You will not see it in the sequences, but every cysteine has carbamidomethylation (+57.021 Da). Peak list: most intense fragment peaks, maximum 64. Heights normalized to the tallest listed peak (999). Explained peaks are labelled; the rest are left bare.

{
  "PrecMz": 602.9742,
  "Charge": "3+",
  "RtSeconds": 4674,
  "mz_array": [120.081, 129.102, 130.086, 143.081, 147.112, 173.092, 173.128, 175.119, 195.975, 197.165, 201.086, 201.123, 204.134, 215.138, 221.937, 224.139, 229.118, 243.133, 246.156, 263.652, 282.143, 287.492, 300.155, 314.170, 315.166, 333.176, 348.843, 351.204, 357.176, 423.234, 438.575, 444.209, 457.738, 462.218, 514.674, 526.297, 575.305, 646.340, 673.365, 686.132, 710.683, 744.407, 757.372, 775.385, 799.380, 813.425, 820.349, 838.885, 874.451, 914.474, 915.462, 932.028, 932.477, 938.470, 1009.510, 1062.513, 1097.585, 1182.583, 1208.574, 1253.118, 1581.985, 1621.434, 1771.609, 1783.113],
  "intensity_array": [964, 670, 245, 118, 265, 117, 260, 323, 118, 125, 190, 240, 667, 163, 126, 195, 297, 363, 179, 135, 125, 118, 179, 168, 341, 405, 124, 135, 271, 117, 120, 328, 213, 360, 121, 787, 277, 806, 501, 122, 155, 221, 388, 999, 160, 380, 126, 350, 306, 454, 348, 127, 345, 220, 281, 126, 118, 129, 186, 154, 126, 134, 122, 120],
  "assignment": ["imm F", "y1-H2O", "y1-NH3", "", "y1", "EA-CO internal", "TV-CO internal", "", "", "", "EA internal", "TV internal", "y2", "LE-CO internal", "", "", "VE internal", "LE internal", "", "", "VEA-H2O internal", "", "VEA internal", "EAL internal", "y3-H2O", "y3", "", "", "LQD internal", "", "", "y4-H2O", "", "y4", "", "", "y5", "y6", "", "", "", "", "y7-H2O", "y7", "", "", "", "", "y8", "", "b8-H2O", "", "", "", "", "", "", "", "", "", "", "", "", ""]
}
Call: (+42.01)-KLQDFASTVEALEEGK
Probability: 0.95
PTMs: acetylation on the N-terminus | Chemical formula: C79H127N19O29 | Precursor error: -2.2 ppm | Explained intensity: 56% | Bonds covered: 8 of 15 | Source protein: Myosin-11 (MYH11, P35749) | Location: 1379-1394

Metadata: In terms of species, the sample is from Homo sapiens. The protein sample was treated with trypsin for digestion. Fragmentation = HCD.